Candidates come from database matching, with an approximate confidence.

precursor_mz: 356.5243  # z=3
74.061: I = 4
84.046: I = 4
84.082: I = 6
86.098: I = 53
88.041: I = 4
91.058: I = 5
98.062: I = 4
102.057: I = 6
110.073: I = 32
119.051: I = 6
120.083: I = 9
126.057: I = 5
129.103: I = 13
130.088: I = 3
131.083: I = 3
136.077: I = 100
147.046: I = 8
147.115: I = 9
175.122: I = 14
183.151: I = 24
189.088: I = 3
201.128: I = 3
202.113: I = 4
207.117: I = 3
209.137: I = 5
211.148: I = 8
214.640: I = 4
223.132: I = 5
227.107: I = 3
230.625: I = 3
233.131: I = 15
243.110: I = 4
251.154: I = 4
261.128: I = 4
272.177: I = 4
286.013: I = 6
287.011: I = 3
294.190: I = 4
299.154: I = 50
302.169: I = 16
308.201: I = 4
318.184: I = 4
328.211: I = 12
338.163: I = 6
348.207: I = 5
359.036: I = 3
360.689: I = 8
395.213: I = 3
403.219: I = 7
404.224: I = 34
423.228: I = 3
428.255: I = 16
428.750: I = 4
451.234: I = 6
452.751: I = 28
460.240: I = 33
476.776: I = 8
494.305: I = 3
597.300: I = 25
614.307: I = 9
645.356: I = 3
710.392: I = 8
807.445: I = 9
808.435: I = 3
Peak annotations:
y1 +R	175.12
y3 +PM	403.22
y3^2	202.11
y4 +G	460.24
y4^2	230.63
y5 +H	597.30
y5^2	299.15
y6 +L	710.39
y7 +P	807.45
y7^2	404.22
y8^2 +P	452.75
y8^3	302.17
b2 +YP	261.13
a2	233.13
int. PL-28	183.15
int. PL	211.15
int. LH	251.15
int. PPL	308.20
int. PLH	348.21
immonium L/I	86.10
immonium H	110.07
immonium Y	136.08
Best hit: YPPLHGPMR
Estimated probability: 99%
Modified residues: none
Mass error: +12.0 ppm
Explained intensity: 68%
Source protein: Protein PRRC2C (PRRC2C, Q9Y520)

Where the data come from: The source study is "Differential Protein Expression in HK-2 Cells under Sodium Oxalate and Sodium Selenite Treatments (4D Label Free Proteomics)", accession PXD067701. Origin (species): Homo sapiens. The sample: strain: HK-2; material: cells. Cleaved with trypsin. The fragmentation method was HCD, and the measurements were made on Q Exactive.